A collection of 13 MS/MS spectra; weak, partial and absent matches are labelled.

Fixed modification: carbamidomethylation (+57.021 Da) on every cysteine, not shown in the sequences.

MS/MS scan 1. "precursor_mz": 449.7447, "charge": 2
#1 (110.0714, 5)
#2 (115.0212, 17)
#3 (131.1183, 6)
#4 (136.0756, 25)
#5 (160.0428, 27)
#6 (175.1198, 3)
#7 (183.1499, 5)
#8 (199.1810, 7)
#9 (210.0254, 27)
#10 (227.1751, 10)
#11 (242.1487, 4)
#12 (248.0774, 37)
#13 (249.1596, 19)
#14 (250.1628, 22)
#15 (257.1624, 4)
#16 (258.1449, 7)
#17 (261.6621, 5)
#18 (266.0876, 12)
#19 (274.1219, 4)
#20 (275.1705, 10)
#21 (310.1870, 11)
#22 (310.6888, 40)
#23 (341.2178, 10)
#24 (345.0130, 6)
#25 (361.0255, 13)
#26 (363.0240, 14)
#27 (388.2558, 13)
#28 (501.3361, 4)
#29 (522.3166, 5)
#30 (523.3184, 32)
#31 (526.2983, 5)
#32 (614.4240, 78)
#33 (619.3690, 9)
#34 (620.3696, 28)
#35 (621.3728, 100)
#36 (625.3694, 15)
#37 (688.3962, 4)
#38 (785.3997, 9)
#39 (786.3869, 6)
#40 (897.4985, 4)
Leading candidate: LCVLHEK
Certainty: 50%
Runners-up: LCVNAPPK, probability 5%
Matched peaks for the first candidate: {"immonium H": 110.0714, "y2-H2O": 258.1449, "b2": 274.1219, "y4": 526.2983, "y5": 625.3694, "y6": 785.3997}

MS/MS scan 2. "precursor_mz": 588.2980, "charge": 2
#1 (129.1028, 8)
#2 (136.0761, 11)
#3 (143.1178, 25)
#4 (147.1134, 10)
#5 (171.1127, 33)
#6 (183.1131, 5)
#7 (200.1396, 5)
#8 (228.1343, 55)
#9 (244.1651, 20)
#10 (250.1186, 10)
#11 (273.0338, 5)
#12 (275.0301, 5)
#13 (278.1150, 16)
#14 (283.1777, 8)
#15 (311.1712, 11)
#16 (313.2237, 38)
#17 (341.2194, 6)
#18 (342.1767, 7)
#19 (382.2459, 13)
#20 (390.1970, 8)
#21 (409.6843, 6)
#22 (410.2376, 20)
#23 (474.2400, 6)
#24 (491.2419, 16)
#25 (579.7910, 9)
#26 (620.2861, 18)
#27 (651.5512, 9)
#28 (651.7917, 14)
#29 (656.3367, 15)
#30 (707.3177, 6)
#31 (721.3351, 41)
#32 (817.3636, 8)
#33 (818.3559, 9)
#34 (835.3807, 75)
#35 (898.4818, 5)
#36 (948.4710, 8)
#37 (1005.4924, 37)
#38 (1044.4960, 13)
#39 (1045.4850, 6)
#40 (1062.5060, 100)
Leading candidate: IGGLNTETNEK
Certainty: 99%
Bonds covered: 9 of 10
Specificity: one end was not made by the enzyme
Order not shown by the fragments: N9-E10
Matched peaks: {"y1-H2O": 129.1028, "a2": 143.1178, "y1": 147.1134, "b2": 171.1127, "a3": 200.1396, "b3": 228.1343, "a4": 313.2237, "b4": 341.2194, "internal-GGLN": 342.1767, "y3": 390.1970, "y7-NH3++": 409.6843, "y4": 491.2419, "parent-NH3++": 579.7910, "y5": 620.2861, "y6": 721.3351, "y7-H2O": 817.3636, "y7-NH3": 818.3559, "y7": 835.3807, "y8": 948.4710, "y9": 1005.4924, "y10-H2O": 1044.4960, "y10-NH3": 1045.4850, "y10": 1062.5060}

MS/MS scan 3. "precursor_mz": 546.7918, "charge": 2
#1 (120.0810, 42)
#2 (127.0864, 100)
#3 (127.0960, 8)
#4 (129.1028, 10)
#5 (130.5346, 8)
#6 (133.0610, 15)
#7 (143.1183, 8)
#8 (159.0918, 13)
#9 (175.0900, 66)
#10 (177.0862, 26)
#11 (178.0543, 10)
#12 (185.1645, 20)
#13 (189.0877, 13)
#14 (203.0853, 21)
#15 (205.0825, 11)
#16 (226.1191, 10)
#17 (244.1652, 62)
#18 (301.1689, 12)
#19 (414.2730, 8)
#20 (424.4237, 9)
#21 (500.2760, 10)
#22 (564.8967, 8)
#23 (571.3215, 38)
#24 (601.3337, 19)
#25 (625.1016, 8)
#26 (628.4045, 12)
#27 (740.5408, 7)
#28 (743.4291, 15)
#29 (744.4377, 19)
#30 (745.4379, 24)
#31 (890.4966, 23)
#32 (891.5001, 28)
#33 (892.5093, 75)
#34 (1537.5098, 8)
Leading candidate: AMFDTLGIPK
Certainty: 99%
Bonds covered: 5 of 9
Organism: Homo sapiens
Specificity: one end was not made by the enzyme
Order not shown by the fragments: A1-M2, T5-L6, G7-I8, P9-K10
Matched peaks: {"immonium F": 120.0810, "y1-H2O": 129.1028, "a2": 175.0900, "b2": 203.0853, "y2": 244.1652, "y4": 414.2730, "y6": 628.4045, "y7": 743.4291, "y8": 890.4966}

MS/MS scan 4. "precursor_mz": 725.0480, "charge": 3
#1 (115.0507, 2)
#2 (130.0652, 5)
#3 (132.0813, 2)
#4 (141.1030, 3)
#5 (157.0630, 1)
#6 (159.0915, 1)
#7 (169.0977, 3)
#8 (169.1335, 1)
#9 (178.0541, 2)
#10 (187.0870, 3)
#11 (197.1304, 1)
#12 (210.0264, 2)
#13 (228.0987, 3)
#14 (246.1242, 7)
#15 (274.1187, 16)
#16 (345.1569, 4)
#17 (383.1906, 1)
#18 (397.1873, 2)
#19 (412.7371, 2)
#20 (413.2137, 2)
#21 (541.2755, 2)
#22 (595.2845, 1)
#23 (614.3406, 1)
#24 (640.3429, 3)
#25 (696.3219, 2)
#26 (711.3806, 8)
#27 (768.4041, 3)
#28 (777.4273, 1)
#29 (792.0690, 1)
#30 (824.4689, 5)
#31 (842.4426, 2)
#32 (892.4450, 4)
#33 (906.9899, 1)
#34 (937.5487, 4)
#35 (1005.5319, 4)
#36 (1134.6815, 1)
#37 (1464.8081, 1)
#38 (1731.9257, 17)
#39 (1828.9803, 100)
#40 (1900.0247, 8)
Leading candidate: SWAPPVADDTPVLLAVQHEK
Certainty: 99%
Bonds covered: 10 of 19
Organism: Homo sapiens
Specificity: one end was not made by the enzyme
Order not shown by the fragments: S1-W2, P5-V6, A7-V12, H18-K20
Matched peaks: {"internal-AP-CO": 141.1030, "immonium W": 159.0915, "internal-AP": 169.0977, "internal-PV-CO": 169.1335, "internal-PV": 197.1304, "a2": 246.1242, "b2": 274.1187, "b3": 345.1569, "internal-PVAD": 383.1906, "y7++": 412.7371, "y3": 413.2137, "y4": 541.2755, "y5": 640.3429, "y6": 711.3806, "y14++": 768.4041, "y7": 824.4689, "y8": 937.5487, "y16": 1731.9257, "y17": 1828.9803, "y18": 1900.0247}

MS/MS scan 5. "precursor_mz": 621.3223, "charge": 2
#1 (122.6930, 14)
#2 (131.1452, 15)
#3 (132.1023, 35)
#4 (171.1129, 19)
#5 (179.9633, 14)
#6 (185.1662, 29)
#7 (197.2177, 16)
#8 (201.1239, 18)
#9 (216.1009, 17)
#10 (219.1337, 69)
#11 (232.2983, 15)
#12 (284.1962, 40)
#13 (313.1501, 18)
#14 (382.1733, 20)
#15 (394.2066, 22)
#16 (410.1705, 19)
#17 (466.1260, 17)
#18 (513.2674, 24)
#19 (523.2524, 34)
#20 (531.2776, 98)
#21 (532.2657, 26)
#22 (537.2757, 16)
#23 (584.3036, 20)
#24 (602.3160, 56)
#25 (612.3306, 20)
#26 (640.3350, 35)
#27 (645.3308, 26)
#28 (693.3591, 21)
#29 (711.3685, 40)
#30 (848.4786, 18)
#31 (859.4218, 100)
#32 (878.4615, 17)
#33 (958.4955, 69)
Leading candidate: ESGPGLVAPSQSL
Certainty: 90%
Bonds covered: 4 of 12
Specificity: one end was not made by the enzyme
Order not shown by the fragments: E1-V7, P9-Q11
Matched peaks: {"y1": 132.1023, "internal-GL": 171.1129, "y2-H2O": 201.1239, "y2": 219.1337, "internal-LVA": 284.1962, "internal-PSQ": 313.1501, "b5-H2O": 410.1705, "y5-H2O": 513.2674, "b6-H2O": 523.2524, "y5": 531.2776, "y6-H2O": 584.3036, "y6": 602.3160, "b7": 640.3350, "b8-H2O": 693.3591, "b8": 711.3685}

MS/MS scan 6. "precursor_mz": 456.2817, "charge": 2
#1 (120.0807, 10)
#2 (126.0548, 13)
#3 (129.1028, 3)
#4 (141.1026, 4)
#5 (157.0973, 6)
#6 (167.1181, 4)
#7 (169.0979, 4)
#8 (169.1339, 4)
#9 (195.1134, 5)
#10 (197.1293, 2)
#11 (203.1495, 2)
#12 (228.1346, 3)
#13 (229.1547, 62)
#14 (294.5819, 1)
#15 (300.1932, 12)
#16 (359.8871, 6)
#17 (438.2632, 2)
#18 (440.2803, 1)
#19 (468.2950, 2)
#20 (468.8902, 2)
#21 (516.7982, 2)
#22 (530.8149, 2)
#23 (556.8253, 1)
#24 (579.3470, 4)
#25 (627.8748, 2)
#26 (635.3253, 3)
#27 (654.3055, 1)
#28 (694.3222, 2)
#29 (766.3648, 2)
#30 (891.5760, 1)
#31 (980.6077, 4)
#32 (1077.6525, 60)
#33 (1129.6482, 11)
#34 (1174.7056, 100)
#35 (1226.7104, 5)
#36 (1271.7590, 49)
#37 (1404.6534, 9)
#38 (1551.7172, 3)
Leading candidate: GVAASLLAPL
Certainty: 45%
Matched peaks: {"a2": 129.1028, "b2": 157.0973, "b3": 228.1346, "y2": 229.1547, "y3": 300.1932}

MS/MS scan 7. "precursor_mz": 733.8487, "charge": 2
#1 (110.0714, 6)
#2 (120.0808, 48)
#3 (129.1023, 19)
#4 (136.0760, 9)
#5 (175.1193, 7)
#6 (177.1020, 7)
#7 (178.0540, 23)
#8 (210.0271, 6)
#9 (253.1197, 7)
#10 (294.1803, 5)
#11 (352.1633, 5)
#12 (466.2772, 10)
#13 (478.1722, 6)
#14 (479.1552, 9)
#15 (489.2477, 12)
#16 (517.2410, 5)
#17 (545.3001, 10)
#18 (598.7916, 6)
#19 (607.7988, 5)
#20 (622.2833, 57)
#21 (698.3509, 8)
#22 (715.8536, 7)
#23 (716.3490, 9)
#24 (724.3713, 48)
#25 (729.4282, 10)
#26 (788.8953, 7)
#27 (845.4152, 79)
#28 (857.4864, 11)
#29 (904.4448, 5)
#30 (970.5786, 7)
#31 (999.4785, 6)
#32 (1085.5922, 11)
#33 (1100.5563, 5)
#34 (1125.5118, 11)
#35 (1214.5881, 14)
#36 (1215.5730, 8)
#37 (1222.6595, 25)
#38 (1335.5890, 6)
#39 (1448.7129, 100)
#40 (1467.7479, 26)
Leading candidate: KPGAGDTAFPGTGGFS
Certainty: 85%
Bonds covered: 5 of 15
Organism: Homo sapiens
Specificity: one end was not made by the enzyme
Order not shown by the fragments: K1-A8, P10-G11, F15-S16
Matched peaks: {"immonium F": 120.0808, "y2": 253.1197, "internal-PGTGGF": 517.2410, "b14-H2O++": 598.7916, "b14++": 607.7988, "y7": 622.2833, "b8": 698.3509, "b9": 845.4152, "b11": 999.4785, "b12": 1100.5563, "b14": 1214.5881}

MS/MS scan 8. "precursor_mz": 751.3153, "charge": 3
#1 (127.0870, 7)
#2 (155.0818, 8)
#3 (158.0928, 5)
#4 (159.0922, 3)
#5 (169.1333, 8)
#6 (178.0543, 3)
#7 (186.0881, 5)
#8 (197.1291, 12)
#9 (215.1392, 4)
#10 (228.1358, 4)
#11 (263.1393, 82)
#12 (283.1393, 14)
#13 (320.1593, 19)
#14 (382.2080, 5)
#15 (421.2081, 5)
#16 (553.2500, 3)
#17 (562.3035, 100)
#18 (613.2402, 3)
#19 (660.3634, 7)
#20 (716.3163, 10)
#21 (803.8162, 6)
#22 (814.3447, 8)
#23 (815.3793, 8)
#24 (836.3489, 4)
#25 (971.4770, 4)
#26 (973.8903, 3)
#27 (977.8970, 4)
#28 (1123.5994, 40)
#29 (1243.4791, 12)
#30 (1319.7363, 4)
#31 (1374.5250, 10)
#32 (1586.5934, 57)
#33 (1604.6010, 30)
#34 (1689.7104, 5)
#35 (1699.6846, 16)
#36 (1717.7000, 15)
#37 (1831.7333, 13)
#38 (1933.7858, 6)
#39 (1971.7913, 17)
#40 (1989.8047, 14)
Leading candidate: VQHCHYCGGSGMETINTGPF
Certainty: 90%
Bonds covered: 8 of 19
Organism: Homo sapiens
Specificity: one end was not made by the enzyme
Order not shown by the fragments: V1-Q2, H3-G11, E13-T14, P19-F20
Matched peaks: {"internal-GP-CO": 127.0870, "internal-GP": 155.0818, "internal-TI-H2O": 197.1291, "internal-TI": 215.1392, "b2": 228.1358, "y2": 263.1393, "y3": 320.1593, "y4": 421.2081, "b11-H2O++": 613.2402, "b11": 1243.4791, "b12": 1374.5250, "b14-H2O": 1586.5934, "b14": 1604.6010, "b15-H2O": 1699.6846, "b15": 1717.7000, "b16": 1831.7333, "b18-H2O": 1971.7913, "b18": 1989.8047}

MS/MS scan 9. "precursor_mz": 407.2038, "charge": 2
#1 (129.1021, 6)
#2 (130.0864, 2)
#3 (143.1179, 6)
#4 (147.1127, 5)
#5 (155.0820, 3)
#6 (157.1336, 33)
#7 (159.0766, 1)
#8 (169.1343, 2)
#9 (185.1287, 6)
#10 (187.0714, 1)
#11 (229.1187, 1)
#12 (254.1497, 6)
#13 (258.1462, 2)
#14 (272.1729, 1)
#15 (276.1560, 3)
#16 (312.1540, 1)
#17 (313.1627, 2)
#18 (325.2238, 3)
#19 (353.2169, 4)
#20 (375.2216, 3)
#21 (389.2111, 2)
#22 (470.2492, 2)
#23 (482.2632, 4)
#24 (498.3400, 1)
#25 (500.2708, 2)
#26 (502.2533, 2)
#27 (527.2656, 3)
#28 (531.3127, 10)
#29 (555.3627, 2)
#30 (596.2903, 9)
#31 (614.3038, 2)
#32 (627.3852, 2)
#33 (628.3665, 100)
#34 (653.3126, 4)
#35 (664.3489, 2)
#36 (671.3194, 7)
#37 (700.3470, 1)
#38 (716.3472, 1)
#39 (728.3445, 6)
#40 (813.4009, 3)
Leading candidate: PVDPEEK
Certainty: 75%
Matched peaks: {"y1-H2O": 129.1021, "y1-NH3": 130.0864, "y1": 147.1127, "a2": 169.1343, "y2-H2O": 258.1462, "y2": 276.1560, "b3": 312.1540, "y4": 502.2533, "y6": 716.3472, "parent": 813.4009}

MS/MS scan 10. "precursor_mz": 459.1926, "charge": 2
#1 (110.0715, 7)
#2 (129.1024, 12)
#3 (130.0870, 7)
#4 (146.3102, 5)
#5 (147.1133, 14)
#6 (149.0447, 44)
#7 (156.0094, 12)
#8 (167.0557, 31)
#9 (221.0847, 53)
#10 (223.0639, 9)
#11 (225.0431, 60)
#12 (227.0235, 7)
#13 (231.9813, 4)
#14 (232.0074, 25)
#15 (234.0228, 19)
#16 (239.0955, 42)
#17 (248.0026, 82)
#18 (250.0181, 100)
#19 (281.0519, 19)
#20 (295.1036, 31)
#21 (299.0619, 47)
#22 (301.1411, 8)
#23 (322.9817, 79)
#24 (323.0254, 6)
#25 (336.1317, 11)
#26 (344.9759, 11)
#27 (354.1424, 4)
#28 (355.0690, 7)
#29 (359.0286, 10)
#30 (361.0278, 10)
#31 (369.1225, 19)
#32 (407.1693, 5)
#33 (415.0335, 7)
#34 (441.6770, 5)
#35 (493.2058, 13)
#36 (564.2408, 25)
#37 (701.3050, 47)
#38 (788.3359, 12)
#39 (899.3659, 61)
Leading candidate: ESHAGCEK
Certainty: 90%
Bonds covered: 5 of 7
Organism: Bos taurus
Specificity: one end was not made by the enzyme
Order not shown by the fragments: G5-E7
Matched peaks: {"immonium H": 110.0715, "y1-H2O": 129.1024, "y1-NH3": 130.0870, "y1": 147.1133, "b3-H2O": 336.1317, "b3": 354.1424, "b4-H2O": 407.1693, "y4": 493.2058, "y5": 564.2408, "y6": 701.3050, "y7": 788.3359}

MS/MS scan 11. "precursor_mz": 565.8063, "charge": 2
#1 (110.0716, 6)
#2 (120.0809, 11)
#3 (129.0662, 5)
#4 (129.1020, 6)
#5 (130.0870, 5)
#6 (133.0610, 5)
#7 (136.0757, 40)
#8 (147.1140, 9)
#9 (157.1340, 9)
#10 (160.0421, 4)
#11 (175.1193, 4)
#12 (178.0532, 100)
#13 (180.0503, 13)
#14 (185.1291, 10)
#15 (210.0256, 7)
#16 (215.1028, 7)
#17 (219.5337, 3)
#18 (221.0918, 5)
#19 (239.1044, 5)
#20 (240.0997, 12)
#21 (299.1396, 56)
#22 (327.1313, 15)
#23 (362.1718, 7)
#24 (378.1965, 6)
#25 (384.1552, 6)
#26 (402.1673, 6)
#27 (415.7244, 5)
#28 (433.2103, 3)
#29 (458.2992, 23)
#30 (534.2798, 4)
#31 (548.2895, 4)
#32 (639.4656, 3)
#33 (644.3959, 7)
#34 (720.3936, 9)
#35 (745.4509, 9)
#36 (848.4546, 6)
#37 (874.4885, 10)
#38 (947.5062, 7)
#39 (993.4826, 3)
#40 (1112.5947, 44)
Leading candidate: QQETSVPTLK
Certainty: 90%
Bonds covered: 5 of 9
Organism: Homo sapiens
Specificity: one end was not made by the enzyme
Order not shown by the fragments: S5-V6, P7-L9
Matched peaks: {"y1-H2O": 129.1020, "y1-NH3": 130.0870, "y1": 147.1140, "b2-NH3": 240.0997, "y4": 458.2992, "y6": 644.3959, "y7": 745.4509, "y8": 874.4885}

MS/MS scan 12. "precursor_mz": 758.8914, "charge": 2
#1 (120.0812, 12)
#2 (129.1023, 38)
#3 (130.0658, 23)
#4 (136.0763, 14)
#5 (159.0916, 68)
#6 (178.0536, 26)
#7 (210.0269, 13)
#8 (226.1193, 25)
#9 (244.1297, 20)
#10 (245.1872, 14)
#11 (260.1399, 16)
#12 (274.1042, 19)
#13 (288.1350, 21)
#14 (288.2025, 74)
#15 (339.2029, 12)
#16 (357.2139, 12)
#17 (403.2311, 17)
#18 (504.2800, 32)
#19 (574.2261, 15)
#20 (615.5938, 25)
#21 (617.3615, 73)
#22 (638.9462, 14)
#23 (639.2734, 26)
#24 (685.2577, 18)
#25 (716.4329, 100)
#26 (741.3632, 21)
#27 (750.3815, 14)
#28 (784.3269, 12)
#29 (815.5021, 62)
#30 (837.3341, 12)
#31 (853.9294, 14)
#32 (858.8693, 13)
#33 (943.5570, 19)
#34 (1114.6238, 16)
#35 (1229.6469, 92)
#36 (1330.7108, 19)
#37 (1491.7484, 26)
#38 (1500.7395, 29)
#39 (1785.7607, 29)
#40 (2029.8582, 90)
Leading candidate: WTDGNQVVLTDLR
Certainty: 99%
Bonds covered: 10 of 12
Organism: Homo sapiens
Specificity: one end was not made by the enzyme
Order not shown by the fragments: G4-N5, L12-R13
Matched peaks: {"immonium W": 159.0916, "a2": 260.1399, "internal-TDG": 274.1042, "b2": 288.1350, "y2": 288.2025, "y3": 403.2311, "y4": 504.2800, "b5": 574.2261, "y5": 617.3615, "b6-NH3": 685.2577, "y6": 716.4329, "parent-NH3++": 750.3815, "b7-NH3": 784.3269, "y7": 815.5021, "y8": 943.5570, "y10": 1114.6238, "y11": 1229.6469, "y12": 1330.7108}

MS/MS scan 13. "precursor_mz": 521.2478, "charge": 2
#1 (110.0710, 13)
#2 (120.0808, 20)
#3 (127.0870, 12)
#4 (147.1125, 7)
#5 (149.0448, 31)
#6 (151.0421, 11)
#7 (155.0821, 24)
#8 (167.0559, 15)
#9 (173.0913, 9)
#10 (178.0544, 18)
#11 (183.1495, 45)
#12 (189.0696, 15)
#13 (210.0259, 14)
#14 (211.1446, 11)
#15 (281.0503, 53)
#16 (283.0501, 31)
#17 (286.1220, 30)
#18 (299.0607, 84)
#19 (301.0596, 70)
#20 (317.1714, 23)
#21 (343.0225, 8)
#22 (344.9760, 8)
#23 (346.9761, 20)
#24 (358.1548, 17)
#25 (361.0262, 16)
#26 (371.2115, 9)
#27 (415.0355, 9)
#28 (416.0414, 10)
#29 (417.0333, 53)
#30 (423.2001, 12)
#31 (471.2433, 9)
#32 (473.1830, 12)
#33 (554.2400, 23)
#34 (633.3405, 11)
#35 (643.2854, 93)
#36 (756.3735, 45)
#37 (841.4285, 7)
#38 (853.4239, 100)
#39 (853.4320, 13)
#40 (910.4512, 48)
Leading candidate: MGPLGLDHMA
Certainty: 99%
Bonds covered: 6 of 9
Organism: Homo sapiens
Specificity: one end was not made by the enzyme
Order not shown by the fragments: G5-L6, H8-A10
Matched peaks: {"immonium H": 110.0710, "b2": 189.0696, "b3": 286.1220, "y3": 358.1548, "internal-GLDH": 423.2001, "y4": 473.1830, "internal-PLGLDH": 633.3405, "y6": 643.2854, "y7": 756.3735, "y8": 853.4239, "y9": 910.4512}

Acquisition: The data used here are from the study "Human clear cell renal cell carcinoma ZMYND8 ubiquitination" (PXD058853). Species sampled: Homo sapiens. The study asks how the ubiquitin ligase adaptor SPOP modifies ZMYND8 in clear cell renal cell carcinoma and drives mTOR inhibitor resistance. For this dataset, tagged ZMYND8 was co-expressed with ubiquitin and SPOP in 293T cells and immunopurified (anti-HA or anti-Flag) to map ubiquitination sites. Proteolysis was carried out with trypsin. Spectrometer: LTQ Orbitrap Elite. Multiply charged fragments may be listed at their singly charged m/z, since the data were charge-deconvoluted.